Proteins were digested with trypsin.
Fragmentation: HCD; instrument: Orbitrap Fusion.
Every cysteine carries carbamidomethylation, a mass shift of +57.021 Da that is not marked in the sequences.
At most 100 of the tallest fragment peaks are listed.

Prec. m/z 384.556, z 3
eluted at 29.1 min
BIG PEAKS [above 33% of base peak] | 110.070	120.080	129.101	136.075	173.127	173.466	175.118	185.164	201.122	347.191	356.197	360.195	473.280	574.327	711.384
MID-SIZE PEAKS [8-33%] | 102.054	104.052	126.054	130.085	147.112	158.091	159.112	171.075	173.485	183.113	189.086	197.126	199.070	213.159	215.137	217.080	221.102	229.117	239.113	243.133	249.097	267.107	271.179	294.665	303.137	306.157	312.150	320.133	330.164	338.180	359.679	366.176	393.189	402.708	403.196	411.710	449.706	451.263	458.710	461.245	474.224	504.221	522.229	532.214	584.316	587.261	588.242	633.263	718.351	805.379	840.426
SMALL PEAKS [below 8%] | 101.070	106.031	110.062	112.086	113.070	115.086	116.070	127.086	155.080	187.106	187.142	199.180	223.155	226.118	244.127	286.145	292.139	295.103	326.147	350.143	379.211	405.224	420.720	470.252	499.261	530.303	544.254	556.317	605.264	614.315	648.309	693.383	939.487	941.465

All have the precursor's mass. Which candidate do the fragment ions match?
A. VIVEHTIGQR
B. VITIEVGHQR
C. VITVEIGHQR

Best fit: A
b and y ions with a match: 11 for A, 4 for B and 4 for C.

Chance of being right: 0.99
Fragment annotation: 110.070 (Imm-H), 185.164 (a2+), 574.327 (y5+), 175.118 (y1+), 356.197 (y6++), 473.280 (y4+), 347.191 (y6-H2O++), 711.384 (y6+), 360.195 (y3+), 102.054 (Imm-E), 840.426 (y7+), 366.176 (int(VEH)), 213.159 (b2+), 158.091 (y1-NH3+), 411.710 (y7-H2O++), 461.245 (y8-H2O++), 470.252 (y8++), 556.317 (y5-H2O+), 112.086 (Imm-R-NH3), 101.070 (Imm-Q), 939.487 (y8+), 286.145 (y2-NH3+), 420.720 (y7++)